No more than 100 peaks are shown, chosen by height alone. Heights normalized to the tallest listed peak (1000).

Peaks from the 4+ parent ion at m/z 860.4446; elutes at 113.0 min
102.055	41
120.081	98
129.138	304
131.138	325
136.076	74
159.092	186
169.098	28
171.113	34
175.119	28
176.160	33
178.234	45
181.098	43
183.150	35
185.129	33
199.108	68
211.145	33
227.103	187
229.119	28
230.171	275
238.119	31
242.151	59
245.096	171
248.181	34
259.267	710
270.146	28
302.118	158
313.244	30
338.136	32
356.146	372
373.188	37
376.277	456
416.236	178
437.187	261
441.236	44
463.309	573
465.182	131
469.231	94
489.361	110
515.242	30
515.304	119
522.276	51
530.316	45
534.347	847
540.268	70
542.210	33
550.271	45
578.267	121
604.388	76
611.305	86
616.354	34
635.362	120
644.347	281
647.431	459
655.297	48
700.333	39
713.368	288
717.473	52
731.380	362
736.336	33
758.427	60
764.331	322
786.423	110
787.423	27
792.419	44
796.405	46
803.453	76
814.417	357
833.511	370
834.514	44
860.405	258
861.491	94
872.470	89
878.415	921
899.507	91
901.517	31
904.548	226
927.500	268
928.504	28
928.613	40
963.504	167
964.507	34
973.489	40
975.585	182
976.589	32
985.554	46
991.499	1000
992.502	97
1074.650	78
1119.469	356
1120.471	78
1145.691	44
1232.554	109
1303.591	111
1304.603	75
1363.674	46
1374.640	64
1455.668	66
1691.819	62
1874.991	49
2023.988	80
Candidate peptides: {"[TMT6plex]-ADVESM[Oxidation]IPM[Oxidation]GYIGEPEEIAAVAAWLASK[TMT6plex]": "firm, 99%"}
Molecular formula: C148[13C]8H246N32[15N]2O48S2
Mass error: -0.3 ppm
Matched intensity: 70%
Cleavages seen: 16 of 27
Protein's organism: Bacillus subtilis
Precursor neutral mass: 3437.749 Da
Order not fixed by the main ion series: A1-D2, P8-Y11, I12-A19
Fragment matches: y1+ (376.277), y2+ (463.309), y3+ (534.347), y4+ (647.431), y5+ (833.511), y6+ (904.548), y7+ (975.585), y8+ (1074.650), y9+ (1145.691), b2+ (416.236), b3+ (515.304), b4+ (644.347), b5+ (731.380), b6+ (878.415), b7+ (991.499), b11+ (1455.668), y16-NH3++ (927.500), b5-H2O+ (713.368), b6-CH4SO+ (814.417), b7-H2O+ (973.489), a4+ (616.354), a7+ (963.504), int(IG) (171.113), int(IP-CO) (183.150), int(IA) (185.129), int(EP-CO) (199.108), int(IP) (211.145), int(EP) (227.103), int(VE) (229.119), int(AAV) (242.151), int(PM[Oxidation]) (245.096), int(PM[Oxidation]G) (302.118), int(EPE-H2O) (338.136), int(EPE) (356.146), int(PM[Oxidation]GY) (465.182), int(PEEI) (469.231), int(PEEIA) (540.268), int(PM[Oxidation]GYI) (578.267), int(PEEIAA) (611.305), imm E (102.055), imm Y (136.076), imm W (159.092), cleaved tag (230.171), reporter (129.138), reporter (131.138), y5+ isotope (834.514), a7+ isotope (964.507), y7+ isotope (976.589), b7+ isotope (992.502)

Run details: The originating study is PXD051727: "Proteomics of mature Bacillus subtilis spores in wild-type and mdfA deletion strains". Sampled organism(s): Bacillus subtilis PY79. Sample details: strain: PY79; material: mature spores; extract: high pH reversed-phase peptide fraction; fraction: 4. The protease here was trypsin. MS/MS acquired on Orbitrap Fusion.